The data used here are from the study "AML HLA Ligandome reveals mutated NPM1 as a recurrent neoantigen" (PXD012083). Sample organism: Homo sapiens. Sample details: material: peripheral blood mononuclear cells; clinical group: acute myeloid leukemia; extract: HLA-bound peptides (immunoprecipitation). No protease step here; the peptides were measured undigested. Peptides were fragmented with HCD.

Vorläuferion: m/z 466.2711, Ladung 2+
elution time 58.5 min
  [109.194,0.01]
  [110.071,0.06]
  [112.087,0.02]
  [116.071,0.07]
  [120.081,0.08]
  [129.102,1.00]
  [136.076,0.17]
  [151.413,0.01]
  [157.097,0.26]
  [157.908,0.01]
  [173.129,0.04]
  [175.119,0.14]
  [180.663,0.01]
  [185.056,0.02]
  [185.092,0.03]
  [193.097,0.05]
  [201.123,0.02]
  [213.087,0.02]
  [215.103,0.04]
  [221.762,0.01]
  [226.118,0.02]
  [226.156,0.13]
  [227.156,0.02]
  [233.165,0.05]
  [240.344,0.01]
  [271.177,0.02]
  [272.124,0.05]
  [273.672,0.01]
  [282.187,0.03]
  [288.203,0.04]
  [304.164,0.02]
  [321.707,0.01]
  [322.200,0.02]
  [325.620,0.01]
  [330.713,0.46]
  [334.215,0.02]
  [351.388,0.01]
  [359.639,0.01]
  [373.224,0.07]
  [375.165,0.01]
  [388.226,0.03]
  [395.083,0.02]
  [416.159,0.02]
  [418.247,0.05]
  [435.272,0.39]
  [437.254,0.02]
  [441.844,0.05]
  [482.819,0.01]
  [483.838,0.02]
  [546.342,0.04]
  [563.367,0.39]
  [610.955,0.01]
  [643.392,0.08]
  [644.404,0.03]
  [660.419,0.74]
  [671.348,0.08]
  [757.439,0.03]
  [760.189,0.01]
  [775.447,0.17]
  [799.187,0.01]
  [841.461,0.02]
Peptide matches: {"GVDPKFLR": 0.99}
Theoretical neutral mass: 930.5287 Da | Matched intensity: 81% | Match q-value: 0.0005 | Protein's organism: Homo sapiens | Order not fixed by the main ion series: G1-V2
Annotated peaks: 112.087 [Imm-R-17] | 120.081 [Imm-F] | 129.102 [a2] | 157.097 [b2] | 175.119 [y1] | 185.092 [int. DP-28] | 213.087 [int. DP] | 215.103 [int. VD] | 226.156 [int. PK] | 227.156 [int. PK isotope] | 271.177 [y2-17] | 272.124 [b3] | 273.672 [y4-17^2+] | 282.187 [y4^2+] | 288.203 [y2] | 322.200 [y5-17^2+] | 330.713 [y5^2+] | 373.224 [int. PKF] | 388.226 [y6^2+] | 418.247 [y3-17] | 435.272 [y3] | 546.342 [y4-17] | 563.367 [y4] | 643.392 [y5-17] | 660.419 [y5] | 775.447 [y6]